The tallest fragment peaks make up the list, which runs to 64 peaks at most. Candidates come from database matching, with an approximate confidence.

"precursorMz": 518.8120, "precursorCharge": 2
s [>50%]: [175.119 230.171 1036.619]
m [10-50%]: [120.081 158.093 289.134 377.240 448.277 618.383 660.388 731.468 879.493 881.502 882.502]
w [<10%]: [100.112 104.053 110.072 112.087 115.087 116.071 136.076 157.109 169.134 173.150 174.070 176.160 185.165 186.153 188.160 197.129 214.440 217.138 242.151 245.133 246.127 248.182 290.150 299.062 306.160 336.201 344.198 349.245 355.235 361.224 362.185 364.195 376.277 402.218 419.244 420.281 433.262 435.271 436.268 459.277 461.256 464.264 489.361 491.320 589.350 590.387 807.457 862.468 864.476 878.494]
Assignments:
104.053	imm(M)
112.087	imm(R-NH3)
120.081	imm(F)
157.109	y1-H2O
158.093	y1-NH3
175.119	y1
230.171	intact tag
242.151	int AAV
289.134	y2-NH3
306.160	y2
349.245	a1
355.235	int AAVI
377.240	b1
402.218	y3-NH3
419.244	y3
420.281	a2
448.277	b2
491.320	a3
589.350	y5
590.387	a4
618.383	b4
660.388	y6
731.468	b5
1036.619	p
Candidate peptides:
  (+229.16)-FAAVIMR - 90%
Mods: a TMT 6/10/11-plex tag on the N-terminus
Molecular formula: C45[13C]4H82N11[15N]O10S
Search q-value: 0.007

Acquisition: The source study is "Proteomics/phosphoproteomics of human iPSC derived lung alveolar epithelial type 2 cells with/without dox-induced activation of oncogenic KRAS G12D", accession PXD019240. Organism: Homo sapiens. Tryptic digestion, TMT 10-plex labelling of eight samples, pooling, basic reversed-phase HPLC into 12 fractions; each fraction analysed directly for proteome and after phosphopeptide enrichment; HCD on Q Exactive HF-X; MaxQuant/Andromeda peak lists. The sample: strain: iPSC line with NKX2-1 GFP and SFTPC tdTomato reporters; material: iPSC-derived alveolar epithelial type 2 cells; genotype: doxycycline-inducible KRAS G12D in AAVS1; extract: whole proteome; tmt mix: doxycycline vs vehicle. Protease for the digest: trypsin. The peptides were measured on Q Exactive HF-X. Charge deconvolution was applied to those fragments whose charge was readable.